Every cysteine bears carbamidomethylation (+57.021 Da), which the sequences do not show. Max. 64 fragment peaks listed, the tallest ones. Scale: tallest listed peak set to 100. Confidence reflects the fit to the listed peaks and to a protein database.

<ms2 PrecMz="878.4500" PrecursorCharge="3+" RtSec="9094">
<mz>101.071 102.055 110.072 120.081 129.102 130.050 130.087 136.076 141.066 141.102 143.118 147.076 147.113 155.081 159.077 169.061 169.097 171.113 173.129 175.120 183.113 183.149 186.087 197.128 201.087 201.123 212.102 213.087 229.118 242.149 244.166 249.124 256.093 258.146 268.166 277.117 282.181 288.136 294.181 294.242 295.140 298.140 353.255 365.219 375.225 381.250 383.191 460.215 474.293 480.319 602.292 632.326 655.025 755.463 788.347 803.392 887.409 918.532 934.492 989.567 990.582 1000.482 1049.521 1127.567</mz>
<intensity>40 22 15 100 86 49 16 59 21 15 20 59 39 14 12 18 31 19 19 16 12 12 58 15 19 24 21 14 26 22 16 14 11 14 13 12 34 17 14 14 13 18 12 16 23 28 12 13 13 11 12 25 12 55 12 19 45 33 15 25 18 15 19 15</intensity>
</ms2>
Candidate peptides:
- KEEENASVIDSAELQAYPALVVEK via the M+1 peak (fairly high, 90%)
Explained intensity: 37%
Bond coverage: 10 of 23
From protein: DNA-dependent protein kinase catalytic subunit (PRKDC, P78527)
Residues: 3426-3449
Protein's organism: Homo sapiens
Neutral mass: 2632.328 Da (M+1 peak)
Order not fixed by the main ion series: K1-E2, E3-S7, D10-Q15, P18-L20, V22-E23
Peak identities:
101.071	imm(Q)
102.055	imm(E)
129.102	y1-H2O
130.087	y1-NH3
136.076	imm(Y)
147.113	y1
258.146	b2
282.181	internal-PAL
375.225	y3
381.250	internal-PALV
474.293	y4
480.319	internal-PALVV
755.463	y7
788.347	b7
887.409	b8
918.532	y8
989.567	y9
1000.482	b9

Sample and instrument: Sample from Homo sapiens. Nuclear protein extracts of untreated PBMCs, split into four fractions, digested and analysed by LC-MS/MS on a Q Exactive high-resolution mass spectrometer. Recorded for this sample: material: peripheral blood mononuclear cells; treatment: untreated control; extract: nuclear proteins; method: Q Exactive LC-MS/MS. Enzymatic digestion was performed using trypsin. Fragmented using HCD.